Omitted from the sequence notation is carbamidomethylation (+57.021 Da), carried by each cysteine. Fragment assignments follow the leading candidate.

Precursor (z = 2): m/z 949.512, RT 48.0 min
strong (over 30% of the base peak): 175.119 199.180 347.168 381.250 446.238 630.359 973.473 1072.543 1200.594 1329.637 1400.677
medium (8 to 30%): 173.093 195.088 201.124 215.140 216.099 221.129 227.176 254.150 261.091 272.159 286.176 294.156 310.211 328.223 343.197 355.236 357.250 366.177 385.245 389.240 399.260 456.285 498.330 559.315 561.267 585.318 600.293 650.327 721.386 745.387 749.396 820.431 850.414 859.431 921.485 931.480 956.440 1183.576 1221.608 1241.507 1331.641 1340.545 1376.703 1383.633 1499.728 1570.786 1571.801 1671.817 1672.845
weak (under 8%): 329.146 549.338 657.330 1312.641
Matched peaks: [(175.119, "y1"), (347.168, "y3"), (446.238, "y4"), (559.315, "y5"), (630.359, "y6"), (745.387, "y7"), (859.431, "y8"), (973.473, "y9"), (1072.543, "y10"), (1200.594, "y11"), (1329.637, "y12"), (1400.677, "y13"), (1499.728, "y14"), (1570.786, "y15"), (1671.817, "y16"), (227.176, "b2"), (328.223, "b3"), (399.260, "b4"), (498.330, "b5"), (956.440, "y9-NH3"), (1183.576, "y11-NH3"), (1383.633, "y13-NH3"), (310.211, "b3-H2O"), (381.250, "b4-H2O"), (199.180, "a2"), (173.093, "int. TA"), (215.140, "int. IT"), (254.150, "int. TAV-H2O"), (272.159, "int. TAV"), (286.176, "int. ITA"), (329.146, "int. AEQ"), (343.197, "int. TAVA"), (385.245, "int. ITAV"), (1571.801, "y15 iso1")]
Peptide: LITAVAEQVNNDAIVGDR
Estimated confidence: good, 90%
Matched intensity: 72% | Observed mass: 1897.009 Da

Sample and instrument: Peptides were produced with trypsin as the protease. Precursors were fragmented using HCD.